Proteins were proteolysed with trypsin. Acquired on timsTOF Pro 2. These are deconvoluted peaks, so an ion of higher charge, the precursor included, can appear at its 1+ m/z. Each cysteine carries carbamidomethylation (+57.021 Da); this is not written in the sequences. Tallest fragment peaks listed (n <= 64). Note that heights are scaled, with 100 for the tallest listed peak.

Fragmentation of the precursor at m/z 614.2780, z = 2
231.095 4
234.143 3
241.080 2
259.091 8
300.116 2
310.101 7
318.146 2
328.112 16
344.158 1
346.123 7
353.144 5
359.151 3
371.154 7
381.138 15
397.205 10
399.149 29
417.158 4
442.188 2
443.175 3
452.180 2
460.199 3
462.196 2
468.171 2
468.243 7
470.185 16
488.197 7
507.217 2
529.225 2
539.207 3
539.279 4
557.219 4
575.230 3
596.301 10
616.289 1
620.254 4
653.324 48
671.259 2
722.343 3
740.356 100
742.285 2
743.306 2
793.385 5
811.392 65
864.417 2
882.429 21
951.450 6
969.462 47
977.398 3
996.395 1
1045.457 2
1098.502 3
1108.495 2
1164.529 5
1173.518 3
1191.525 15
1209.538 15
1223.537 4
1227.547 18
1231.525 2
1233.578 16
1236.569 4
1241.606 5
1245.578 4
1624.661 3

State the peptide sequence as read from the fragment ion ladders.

The precursor's neutral mass is 1226.541 Da, given m/z 614.2780 and charge 2+.

Reading from the C-terminal end, the y series starts at water plus a proton (19.018):
y2 234.143: +215.125 = maybe K + S; order not shown
y3 397.205: +163.062 = Y
y4 468.243: +71.038 = A
y5 539.279: +71.036 = A
y6 596.301: +57.022 = G
y7 653.324: +57.023 = G
y8 740.356: +87.032 = S
y9 811.392: +71.036 = A
y10 882.429: +71.037 = A
y11 969.462: +87.033 = S
y12 1098.502: +129.040 = E
The last y ion falls 129.05 short of MH+, which corresponds to E

b-ion series, N-terminus onward, starting at 1.007 (a proton):
b2 259.091: +258.084 = possibly E + E
b3 346.123: +87.032 = S
b4 417.158: +71.035 = A
b5 488.197: +71.039 = A
b6 575.230: +87.033 = S

So far the sequence reads EESAASGGAAY<215.125>, with masses in place of the unread parts.

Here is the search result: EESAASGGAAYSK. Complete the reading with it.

215.125 = SK (calculated 215.127)
The peptide's calculated mass is 1226.542 Da.

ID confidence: 99%
Interpreted peaks: 740.356 y8; 811.392 y9; 653.324 y7; 969.462 y11; 399.149 b4-18; 882.429 y10; 1227.547 prec; 470.185 b5-18; 328.112 b3-18; 596.301 y6; 397.205 y3; 259.091 b2; 488.197 b5; 468.243 y4; 346.123 b3; 951.450 y11-18; 793.385 y9-18; 539.279 y5; 417.158 b4; 557.219 b6-18; 231.095 a2; 234.143 y2; 722.343 y8-18; 575.230 b6; 460.199 a5; 1098.502 y12; 241.080 b2-18; 864.417 y10-18; 671.259 b8-18